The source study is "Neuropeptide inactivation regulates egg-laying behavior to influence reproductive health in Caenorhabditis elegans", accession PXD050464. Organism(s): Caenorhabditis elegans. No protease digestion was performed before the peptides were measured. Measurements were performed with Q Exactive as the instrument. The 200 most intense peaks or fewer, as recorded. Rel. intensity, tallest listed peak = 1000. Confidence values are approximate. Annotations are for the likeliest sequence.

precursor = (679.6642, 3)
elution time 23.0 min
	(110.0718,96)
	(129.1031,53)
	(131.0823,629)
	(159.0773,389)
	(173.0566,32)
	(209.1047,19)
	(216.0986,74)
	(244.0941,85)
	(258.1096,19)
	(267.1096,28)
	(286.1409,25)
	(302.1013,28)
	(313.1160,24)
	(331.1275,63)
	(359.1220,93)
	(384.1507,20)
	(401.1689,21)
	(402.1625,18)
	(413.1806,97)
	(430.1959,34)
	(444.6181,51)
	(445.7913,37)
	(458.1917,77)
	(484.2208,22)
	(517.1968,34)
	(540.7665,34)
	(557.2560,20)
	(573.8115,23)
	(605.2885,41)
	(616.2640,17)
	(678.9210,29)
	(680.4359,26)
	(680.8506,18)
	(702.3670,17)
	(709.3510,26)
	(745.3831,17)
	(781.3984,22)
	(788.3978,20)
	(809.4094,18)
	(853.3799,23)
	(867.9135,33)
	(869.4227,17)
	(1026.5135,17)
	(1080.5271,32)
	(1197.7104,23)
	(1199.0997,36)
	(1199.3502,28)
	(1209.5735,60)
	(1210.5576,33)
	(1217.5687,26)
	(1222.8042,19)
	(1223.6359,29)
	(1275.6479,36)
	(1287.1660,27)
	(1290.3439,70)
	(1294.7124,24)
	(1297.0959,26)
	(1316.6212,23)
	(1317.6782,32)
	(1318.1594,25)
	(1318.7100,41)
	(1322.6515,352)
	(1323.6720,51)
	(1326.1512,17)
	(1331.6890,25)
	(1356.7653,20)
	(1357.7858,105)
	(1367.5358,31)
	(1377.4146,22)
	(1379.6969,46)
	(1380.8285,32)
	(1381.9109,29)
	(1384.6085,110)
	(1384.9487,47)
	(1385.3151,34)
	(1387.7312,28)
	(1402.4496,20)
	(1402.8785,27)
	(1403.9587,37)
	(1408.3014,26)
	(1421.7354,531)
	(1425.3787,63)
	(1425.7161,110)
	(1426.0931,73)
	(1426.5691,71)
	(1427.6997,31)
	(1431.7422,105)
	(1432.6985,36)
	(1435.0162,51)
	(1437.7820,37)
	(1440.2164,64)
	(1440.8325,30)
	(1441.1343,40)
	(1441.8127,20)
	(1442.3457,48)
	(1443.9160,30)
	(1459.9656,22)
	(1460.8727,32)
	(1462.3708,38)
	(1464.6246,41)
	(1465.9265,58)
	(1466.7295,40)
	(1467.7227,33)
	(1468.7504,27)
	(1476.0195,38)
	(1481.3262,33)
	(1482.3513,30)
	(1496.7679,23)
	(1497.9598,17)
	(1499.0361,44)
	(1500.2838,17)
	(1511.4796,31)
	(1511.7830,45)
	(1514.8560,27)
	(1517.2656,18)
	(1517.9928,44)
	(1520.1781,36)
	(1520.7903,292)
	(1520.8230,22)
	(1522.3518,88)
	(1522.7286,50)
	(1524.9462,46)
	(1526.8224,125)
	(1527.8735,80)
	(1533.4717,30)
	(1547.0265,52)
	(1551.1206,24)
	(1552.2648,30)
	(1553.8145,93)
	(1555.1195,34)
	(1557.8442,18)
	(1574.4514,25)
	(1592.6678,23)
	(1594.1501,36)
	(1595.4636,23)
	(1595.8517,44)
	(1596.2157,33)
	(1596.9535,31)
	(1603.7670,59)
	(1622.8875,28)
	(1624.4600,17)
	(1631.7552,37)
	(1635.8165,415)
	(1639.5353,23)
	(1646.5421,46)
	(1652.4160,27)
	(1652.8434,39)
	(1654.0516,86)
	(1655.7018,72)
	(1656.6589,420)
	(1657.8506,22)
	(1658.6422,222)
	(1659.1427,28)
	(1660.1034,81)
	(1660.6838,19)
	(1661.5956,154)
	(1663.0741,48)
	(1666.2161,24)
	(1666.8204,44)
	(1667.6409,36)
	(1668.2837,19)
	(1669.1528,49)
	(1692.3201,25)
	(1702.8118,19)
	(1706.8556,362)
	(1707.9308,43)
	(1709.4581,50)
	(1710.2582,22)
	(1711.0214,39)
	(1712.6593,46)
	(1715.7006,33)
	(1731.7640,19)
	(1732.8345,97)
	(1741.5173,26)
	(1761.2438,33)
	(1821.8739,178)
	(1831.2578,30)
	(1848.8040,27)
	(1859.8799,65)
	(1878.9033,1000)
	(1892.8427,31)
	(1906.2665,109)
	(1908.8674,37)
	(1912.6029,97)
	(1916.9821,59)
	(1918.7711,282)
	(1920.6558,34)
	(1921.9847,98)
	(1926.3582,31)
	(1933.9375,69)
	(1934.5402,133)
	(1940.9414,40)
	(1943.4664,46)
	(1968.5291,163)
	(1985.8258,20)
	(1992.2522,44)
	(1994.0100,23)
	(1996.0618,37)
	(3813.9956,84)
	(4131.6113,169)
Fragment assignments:
  1878.90 y19
  131.08 a2
  1635.82 y16
  159.08 b2
  1706.86 y17
  1322.65 y13
  1520.79 y15
  1821.87 y18
  413.18 y4
  110.07 immonium H
  359.12 internal GDAD
  244.09 internal AGD
  216.10 b3
  331.13 b4
  1209.57 y12
  605.29 y12++
  540.77 y11++
  517.20 b6
  1080.53 y11
  173.06 internal GD
  302.10 internal DAD
  267.11 internal HE
  286.14 internal ADV
  313.12 b4-H2O
  853.38 y9
  484.22 y5
  401.17 internal DADV
  384.15 b5-H2O
  209.10 internal AH
  258.11 y3-H2O
  402.16 b5
  809.41 y16-H2O++
  616.26 b7
Candidates:
1. SAGDADVVIEARSGPQAHEGA (99%)
PTMs: none
Molecular formula: C83H133N27O33
Mass error: +7.3 ppm
Intensity explained: 35%
Backbone bonds with an ion: 12 of 20
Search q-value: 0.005
From protein: Neuropeptide-Like Protein (nlp-20, Q94233)
Location: 55-75
Taxon: Caenorhabditis elegans